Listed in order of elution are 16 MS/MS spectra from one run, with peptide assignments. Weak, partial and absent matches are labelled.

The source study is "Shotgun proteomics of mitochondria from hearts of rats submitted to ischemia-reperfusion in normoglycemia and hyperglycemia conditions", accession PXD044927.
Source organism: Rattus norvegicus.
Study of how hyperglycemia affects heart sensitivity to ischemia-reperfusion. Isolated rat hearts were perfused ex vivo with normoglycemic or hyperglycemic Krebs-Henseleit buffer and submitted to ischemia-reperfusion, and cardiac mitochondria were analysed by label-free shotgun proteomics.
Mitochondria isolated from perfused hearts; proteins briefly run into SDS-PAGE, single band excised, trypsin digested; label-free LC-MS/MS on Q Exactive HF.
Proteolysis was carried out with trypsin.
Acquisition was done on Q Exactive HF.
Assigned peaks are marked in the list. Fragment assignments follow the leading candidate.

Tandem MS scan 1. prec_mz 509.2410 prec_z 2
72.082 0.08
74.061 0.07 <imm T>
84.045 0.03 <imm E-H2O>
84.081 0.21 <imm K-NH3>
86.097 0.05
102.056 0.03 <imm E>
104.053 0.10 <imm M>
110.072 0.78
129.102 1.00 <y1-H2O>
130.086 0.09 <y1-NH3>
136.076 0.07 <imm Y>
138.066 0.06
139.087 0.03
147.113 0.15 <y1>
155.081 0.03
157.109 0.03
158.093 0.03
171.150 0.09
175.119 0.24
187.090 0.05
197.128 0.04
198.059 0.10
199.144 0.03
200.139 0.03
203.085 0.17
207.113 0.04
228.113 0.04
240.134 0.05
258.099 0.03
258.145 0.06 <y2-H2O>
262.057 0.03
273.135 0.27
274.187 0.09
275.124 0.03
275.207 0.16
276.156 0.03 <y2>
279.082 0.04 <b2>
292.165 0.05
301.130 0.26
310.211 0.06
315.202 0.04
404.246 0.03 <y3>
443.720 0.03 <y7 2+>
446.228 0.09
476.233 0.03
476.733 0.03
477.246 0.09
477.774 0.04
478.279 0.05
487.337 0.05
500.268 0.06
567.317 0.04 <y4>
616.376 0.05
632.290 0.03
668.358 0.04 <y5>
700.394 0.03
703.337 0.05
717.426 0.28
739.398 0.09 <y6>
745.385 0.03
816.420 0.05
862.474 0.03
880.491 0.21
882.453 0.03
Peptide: MM[Oxidation]ATYKEK
Probability: 0.80
Alternatives: M[Oxidation]MATYKEK (confidence 0.10)
The peaks do not settle the modification site.
Likely interfering peptide: HYTEAIKR, 2+, precursor 509.28. Ions: y1 175.119, b2 301.130, y4 487.337, y5 616.376, y6 717.426, y7 880.491

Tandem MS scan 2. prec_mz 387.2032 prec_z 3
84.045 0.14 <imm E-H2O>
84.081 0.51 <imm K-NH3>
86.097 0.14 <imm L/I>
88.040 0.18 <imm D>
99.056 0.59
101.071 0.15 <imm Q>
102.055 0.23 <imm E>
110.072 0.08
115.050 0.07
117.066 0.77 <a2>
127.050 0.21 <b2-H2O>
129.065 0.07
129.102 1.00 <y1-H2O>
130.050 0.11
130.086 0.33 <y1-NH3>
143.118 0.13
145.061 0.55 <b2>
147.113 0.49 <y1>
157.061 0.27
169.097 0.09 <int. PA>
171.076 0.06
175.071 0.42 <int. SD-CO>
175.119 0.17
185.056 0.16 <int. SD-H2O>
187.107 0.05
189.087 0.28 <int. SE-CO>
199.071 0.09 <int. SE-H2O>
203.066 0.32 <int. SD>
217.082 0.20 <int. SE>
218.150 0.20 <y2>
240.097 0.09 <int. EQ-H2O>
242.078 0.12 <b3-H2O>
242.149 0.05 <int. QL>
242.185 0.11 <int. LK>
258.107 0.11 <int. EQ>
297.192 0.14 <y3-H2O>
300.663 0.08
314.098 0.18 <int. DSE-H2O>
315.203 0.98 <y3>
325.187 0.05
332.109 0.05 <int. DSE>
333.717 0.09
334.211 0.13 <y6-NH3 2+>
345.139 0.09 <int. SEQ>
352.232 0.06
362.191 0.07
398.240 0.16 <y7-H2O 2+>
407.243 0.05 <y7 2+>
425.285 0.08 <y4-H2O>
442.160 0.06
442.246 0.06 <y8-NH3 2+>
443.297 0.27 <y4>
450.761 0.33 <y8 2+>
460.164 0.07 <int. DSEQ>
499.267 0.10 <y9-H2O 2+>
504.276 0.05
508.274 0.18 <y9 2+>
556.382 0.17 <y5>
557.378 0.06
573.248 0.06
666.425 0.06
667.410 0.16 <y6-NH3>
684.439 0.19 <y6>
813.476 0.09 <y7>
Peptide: GSDSEQLKPAK
Probability: 0.99
Theoretical neutral mass: 1158.5881 Da

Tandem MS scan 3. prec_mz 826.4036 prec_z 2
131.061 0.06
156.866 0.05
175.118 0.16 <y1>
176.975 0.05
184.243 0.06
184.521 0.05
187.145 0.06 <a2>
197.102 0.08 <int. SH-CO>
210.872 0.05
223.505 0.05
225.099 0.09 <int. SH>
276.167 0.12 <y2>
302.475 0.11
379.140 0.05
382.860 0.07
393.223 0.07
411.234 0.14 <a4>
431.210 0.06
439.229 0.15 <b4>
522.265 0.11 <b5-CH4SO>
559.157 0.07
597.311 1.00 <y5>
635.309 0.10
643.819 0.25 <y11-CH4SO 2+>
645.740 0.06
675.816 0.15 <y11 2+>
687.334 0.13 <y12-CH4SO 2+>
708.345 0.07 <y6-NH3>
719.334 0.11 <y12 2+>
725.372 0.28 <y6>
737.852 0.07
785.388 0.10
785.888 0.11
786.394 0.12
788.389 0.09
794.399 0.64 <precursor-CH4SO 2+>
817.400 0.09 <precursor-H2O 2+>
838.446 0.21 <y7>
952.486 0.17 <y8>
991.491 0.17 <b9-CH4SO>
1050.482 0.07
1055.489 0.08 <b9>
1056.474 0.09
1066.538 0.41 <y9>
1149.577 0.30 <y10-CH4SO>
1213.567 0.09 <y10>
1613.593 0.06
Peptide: LTSHM[Oxidation]NNLQPSHTR
Probability: 0.99
Theoretical neutral mass: 1650.7896 Da

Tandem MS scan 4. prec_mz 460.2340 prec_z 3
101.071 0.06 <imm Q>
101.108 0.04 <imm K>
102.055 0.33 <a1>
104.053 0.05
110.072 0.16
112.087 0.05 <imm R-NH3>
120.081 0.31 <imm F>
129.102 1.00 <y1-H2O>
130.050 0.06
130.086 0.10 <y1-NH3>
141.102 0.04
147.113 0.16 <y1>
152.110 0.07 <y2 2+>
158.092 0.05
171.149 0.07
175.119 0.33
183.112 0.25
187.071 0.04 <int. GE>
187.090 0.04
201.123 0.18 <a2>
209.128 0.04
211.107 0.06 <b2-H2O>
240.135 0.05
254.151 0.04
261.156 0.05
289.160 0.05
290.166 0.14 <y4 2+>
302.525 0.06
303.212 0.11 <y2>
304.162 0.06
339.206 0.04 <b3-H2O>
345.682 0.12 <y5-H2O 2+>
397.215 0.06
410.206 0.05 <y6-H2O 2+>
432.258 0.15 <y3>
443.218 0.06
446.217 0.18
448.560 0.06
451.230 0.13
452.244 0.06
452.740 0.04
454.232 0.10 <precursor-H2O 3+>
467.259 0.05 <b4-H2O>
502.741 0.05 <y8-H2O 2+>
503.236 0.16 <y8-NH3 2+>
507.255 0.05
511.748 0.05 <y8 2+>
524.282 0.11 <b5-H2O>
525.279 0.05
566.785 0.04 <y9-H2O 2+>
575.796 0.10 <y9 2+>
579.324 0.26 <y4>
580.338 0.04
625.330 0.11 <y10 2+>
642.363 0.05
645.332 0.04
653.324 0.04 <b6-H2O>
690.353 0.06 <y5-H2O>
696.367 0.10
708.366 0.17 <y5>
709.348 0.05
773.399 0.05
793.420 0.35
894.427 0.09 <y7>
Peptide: EVKQGEEFERK
Probability: 0.90
Theoretical neutral mass: 1377.6888 Da

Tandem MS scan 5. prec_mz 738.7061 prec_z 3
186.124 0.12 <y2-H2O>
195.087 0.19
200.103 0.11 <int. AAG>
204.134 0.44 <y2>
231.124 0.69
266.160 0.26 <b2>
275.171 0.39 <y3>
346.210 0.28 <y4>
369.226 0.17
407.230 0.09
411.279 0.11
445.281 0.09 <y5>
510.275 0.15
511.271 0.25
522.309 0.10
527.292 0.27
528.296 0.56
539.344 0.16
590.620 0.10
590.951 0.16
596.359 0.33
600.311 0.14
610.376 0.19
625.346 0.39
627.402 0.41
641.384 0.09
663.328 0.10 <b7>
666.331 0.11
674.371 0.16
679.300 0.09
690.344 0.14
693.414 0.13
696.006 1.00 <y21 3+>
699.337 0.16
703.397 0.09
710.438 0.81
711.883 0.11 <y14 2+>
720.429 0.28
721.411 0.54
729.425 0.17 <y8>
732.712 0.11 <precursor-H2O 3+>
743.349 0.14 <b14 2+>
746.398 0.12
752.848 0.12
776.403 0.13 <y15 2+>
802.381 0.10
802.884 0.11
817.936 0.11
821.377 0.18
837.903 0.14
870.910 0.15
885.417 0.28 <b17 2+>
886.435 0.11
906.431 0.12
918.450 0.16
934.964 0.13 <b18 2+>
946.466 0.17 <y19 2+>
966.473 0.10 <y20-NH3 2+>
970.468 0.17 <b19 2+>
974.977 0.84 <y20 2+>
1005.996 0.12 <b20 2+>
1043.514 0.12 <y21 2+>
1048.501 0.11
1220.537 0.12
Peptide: KHGGPADEERHVGDLGNVAAGK
Probability: 0.90
Theoretical neutral mass: 2213.0937 Da

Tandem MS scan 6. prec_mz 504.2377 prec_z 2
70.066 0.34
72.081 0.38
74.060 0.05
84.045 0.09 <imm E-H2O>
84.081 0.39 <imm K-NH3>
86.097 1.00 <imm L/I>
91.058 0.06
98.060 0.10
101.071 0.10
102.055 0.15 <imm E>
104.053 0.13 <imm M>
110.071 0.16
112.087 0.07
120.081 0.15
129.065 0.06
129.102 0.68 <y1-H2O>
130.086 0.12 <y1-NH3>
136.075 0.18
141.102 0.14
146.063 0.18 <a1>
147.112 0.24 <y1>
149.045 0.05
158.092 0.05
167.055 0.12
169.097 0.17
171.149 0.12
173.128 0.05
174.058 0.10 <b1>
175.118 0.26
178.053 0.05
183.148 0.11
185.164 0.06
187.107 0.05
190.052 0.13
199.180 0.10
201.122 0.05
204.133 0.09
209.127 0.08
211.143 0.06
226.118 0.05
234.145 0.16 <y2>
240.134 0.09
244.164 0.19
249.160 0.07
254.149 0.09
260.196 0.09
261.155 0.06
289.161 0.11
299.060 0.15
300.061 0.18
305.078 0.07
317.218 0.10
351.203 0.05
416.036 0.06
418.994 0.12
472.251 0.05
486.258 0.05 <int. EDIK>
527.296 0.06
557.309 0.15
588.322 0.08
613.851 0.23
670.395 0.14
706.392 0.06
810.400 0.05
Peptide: [Acetyl]-MEDIKDSK
Probability: 0.55

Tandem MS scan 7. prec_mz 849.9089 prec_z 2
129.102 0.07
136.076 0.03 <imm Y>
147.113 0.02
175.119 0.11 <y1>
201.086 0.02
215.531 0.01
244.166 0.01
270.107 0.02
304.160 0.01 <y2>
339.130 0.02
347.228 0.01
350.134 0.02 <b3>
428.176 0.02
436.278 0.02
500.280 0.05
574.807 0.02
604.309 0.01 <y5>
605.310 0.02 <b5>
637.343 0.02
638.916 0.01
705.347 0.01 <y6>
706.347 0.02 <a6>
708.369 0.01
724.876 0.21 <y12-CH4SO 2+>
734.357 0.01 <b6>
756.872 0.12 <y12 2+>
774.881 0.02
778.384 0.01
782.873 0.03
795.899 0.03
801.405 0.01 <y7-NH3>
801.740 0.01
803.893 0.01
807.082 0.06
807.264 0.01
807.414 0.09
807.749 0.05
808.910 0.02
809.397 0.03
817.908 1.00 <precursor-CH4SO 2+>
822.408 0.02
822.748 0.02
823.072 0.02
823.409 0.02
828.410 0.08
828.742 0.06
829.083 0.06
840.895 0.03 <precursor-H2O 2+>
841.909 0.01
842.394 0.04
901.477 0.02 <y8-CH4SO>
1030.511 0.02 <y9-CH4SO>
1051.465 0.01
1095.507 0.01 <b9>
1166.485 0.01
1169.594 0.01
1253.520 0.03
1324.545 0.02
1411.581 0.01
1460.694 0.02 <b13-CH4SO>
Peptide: ADYVREM[Oxidation]LTTQAER
Probability: 0.90
Theoretical neutral mass: 1697.8043 Da

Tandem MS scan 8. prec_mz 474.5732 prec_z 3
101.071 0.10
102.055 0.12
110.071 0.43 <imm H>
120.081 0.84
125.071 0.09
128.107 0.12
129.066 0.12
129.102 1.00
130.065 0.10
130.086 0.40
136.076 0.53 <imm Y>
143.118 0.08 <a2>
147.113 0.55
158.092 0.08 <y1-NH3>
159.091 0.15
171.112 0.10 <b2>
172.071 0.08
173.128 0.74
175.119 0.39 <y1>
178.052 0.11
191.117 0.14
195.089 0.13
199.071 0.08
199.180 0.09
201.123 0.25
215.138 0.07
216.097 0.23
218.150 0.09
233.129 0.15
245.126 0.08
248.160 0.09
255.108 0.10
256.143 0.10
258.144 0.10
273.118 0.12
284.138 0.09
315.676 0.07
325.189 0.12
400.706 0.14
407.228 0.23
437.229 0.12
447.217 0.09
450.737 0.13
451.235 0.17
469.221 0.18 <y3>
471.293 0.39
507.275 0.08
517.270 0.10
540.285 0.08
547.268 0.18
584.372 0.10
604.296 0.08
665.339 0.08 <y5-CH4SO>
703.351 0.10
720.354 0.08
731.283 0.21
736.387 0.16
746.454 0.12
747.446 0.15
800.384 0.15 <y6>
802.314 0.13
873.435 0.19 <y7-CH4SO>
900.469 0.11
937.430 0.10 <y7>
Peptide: LGNTVHAM[Oxidation]IMYR
Probability: 0.65
Alternatives: LGNTVHAMIM[Oxidation]YR (confidence 0.25)
The peaks do not settle the modification site.

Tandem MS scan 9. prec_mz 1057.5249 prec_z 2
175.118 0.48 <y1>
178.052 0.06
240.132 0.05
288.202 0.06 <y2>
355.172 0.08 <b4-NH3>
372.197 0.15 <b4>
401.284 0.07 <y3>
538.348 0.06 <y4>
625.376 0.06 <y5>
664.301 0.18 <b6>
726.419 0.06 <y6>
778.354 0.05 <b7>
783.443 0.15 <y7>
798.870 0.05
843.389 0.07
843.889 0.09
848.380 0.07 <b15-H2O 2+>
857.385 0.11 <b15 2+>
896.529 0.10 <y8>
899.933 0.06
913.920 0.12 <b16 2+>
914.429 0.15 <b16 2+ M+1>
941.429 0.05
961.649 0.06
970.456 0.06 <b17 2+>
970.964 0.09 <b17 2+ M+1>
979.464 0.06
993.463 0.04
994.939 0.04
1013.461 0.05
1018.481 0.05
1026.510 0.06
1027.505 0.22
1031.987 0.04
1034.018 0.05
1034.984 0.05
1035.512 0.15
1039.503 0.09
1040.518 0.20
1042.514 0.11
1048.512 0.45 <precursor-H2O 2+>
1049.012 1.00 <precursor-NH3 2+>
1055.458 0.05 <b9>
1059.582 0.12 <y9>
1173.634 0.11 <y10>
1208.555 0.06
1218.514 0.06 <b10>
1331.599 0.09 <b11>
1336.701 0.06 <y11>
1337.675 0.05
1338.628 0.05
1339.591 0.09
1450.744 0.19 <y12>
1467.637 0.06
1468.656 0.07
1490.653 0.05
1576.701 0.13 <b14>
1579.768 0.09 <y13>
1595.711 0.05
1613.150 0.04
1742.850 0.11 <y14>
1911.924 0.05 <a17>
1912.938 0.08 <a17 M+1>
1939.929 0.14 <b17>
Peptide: AGSRYENYNYLGTSHLLR
Probability: 0.99
Theoretical neutral mass: 2113.0341 Da

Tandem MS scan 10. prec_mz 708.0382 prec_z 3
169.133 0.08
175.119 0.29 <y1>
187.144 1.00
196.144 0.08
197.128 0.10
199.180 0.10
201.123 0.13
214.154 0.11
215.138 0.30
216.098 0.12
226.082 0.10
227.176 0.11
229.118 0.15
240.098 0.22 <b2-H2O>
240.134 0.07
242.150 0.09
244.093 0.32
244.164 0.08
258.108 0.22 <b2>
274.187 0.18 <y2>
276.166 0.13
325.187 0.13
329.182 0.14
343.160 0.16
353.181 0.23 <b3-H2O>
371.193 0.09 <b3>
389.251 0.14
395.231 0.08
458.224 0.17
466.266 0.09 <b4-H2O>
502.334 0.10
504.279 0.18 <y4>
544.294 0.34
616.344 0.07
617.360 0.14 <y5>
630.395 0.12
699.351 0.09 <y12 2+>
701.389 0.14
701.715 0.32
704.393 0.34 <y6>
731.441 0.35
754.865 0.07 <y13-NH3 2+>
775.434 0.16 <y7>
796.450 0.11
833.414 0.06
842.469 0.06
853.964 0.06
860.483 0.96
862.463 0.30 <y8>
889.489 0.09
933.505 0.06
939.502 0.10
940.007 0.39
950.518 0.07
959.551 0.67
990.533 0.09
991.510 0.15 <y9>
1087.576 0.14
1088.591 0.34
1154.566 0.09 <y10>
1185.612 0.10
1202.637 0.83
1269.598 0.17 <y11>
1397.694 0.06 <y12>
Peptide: EQILLQKDYESASLTEVR
Probability: 0.99
Theoretical neutral mass: 2121.0954 Da
Likely interfering peptide: TINEVETQILTR, 2+, precursor 708.89. Ions: b2 215.138, y2 276.166, b3 329.182, y3 389.251, b4 458.224, y4 502.334, y5 630.395, y6 731.441, y7 860.483, y8 959.551, y9 1088.591, y10 1202.637

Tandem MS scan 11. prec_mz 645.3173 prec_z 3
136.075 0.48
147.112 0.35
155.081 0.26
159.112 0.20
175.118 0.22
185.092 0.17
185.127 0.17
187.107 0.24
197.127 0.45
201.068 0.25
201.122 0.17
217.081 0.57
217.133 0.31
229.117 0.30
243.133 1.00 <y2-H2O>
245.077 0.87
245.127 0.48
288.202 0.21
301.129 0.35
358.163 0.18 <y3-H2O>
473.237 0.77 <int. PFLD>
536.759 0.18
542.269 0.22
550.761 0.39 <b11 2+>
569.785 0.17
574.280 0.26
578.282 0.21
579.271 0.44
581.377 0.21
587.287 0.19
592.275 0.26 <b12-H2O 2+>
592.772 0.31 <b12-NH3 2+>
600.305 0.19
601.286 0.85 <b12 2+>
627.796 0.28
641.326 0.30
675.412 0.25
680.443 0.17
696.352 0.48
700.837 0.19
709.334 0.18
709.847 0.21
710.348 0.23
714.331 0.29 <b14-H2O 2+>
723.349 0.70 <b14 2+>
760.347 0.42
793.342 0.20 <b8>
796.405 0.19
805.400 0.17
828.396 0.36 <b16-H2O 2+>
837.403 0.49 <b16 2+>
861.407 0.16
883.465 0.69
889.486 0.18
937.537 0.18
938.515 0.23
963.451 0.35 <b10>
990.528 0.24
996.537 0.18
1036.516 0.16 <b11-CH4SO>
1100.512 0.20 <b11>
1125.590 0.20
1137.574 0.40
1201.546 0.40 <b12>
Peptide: KSM[Oxidation]TASGNLGHTPFLDEL
Probability: 0.90
Theoretical neutral mass: 1932.9251 Da

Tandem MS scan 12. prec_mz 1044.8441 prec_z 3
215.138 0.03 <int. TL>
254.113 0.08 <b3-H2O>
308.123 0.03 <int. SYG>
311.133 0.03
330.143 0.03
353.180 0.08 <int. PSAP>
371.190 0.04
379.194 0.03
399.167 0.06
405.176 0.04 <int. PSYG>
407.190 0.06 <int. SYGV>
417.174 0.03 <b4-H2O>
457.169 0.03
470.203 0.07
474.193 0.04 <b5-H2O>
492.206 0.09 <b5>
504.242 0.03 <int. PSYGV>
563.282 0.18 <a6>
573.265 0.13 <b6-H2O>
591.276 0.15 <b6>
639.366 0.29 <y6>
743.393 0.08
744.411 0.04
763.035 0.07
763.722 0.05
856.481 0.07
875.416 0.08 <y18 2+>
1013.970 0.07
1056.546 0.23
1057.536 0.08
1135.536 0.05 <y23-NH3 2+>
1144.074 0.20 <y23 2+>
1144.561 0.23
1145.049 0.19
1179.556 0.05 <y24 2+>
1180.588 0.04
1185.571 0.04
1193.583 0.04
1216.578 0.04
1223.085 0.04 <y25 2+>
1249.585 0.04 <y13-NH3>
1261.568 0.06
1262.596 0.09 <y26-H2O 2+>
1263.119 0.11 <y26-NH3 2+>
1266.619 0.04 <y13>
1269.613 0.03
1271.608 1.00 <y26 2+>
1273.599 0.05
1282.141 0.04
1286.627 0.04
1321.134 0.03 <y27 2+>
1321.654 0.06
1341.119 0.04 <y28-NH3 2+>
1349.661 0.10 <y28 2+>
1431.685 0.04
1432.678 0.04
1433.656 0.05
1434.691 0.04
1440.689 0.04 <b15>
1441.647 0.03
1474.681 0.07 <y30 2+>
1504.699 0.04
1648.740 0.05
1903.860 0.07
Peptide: SPSYGVPSAPPTLEGPAEEPFPGGGDGPRPGR
Probability: 0.90
Theoretical neutral mass: 3131.4948 Da

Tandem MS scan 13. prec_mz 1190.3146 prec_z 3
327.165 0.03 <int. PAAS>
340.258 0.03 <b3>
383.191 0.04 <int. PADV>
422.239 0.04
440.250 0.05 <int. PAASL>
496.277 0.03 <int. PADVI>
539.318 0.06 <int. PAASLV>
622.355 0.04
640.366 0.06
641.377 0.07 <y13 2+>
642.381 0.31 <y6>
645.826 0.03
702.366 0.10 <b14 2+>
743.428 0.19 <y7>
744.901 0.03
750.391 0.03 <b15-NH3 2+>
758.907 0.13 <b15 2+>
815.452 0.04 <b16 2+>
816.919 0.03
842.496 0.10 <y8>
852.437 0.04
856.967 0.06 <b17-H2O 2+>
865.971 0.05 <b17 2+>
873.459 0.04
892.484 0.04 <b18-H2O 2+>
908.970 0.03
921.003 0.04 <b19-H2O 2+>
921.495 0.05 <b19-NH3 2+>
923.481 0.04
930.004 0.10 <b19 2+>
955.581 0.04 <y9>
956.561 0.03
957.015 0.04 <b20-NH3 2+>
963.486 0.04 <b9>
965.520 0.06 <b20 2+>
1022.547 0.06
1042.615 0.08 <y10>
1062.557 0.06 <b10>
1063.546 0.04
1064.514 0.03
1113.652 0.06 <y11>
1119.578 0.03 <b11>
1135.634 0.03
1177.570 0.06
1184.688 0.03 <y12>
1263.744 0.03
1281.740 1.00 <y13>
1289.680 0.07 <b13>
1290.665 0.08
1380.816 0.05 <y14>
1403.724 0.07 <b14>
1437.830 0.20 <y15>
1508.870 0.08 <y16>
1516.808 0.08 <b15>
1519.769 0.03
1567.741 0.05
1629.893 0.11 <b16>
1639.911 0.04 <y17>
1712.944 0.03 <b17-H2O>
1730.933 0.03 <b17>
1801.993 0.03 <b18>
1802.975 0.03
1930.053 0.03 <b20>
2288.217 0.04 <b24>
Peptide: LLLADENGHVGGINLLTAGAMAGVPAASLVTPADVIK
Probability: 0.98
Theoretical neutral mass: 3567.9335 Da

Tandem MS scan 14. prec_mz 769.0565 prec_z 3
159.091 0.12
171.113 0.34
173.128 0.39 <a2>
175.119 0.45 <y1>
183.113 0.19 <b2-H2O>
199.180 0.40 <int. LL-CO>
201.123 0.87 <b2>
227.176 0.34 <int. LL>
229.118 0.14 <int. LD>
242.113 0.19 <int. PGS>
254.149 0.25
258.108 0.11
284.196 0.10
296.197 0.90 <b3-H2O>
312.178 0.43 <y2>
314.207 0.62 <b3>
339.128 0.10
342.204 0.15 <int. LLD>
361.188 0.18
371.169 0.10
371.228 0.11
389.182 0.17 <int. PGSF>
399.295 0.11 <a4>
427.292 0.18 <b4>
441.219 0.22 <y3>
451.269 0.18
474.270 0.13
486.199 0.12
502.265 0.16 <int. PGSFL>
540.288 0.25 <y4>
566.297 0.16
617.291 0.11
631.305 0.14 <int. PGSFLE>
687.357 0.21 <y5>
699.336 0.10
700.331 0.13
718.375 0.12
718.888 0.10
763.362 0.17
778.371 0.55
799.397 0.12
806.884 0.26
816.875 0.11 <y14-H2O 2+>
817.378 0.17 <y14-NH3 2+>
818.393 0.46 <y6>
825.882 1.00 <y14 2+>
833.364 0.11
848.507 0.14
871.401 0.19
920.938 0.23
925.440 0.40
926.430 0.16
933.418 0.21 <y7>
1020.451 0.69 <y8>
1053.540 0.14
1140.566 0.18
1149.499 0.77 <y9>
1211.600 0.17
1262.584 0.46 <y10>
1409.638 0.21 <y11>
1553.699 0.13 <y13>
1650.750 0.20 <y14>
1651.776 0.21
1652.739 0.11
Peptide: ISLLLDPGSFLESDMFVEHR
Probability: 0.99
Theoretical neutral mass: 2304.1460 Da

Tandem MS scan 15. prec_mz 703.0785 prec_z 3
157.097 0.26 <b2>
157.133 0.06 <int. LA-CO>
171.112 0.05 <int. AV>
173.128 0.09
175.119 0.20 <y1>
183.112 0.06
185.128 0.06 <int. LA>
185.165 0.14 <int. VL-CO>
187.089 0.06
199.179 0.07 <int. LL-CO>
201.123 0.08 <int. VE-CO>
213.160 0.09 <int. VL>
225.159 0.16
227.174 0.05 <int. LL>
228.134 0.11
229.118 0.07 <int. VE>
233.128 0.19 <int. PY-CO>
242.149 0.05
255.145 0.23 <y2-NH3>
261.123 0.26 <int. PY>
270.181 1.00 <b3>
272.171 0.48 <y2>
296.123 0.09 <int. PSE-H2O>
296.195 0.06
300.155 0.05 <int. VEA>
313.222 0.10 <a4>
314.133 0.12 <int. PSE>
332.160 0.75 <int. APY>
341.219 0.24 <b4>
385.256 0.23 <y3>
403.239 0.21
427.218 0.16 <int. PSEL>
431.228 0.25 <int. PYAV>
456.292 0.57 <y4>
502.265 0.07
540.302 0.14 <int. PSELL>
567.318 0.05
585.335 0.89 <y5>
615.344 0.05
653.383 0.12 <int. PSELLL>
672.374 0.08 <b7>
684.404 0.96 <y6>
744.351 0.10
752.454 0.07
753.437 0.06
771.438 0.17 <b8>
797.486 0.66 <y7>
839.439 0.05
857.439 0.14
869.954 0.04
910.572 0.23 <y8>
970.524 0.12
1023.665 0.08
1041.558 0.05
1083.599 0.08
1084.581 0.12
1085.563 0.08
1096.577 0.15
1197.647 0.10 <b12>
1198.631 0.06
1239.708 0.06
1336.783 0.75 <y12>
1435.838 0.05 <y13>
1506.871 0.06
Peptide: GVLAPYAVPSELLLVEAIPR
Probability: 0.99
Theoretical neutral mass: 2106.2089 Da

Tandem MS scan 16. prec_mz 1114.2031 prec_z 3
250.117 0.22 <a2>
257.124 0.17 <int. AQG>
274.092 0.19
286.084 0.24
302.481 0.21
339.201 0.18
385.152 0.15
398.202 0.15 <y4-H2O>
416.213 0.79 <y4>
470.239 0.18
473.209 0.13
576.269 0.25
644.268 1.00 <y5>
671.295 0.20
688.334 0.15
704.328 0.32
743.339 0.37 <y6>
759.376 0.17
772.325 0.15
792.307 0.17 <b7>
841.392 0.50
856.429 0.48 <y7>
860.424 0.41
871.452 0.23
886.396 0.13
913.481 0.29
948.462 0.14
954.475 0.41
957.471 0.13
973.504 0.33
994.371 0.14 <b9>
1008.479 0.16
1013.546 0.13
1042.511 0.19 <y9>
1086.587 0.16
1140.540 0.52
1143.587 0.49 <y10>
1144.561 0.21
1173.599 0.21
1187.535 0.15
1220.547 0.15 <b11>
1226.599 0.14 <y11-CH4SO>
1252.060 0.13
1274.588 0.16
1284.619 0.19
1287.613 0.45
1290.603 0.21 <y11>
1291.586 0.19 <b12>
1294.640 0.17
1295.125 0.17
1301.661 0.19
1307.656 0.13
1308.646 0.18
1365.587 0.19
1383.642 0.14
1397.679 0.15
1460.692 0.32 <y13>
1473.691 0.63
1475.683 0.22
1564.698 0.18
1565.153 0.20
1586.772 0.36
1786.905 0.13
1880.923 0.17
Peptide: NYDGDVQSDILAQGFGSLGLM[Oxidation]TSVLVC[Nethylmaleimide]PDGK
Probability: 0.90
Theoretical neutral mass: 3339.5639 Da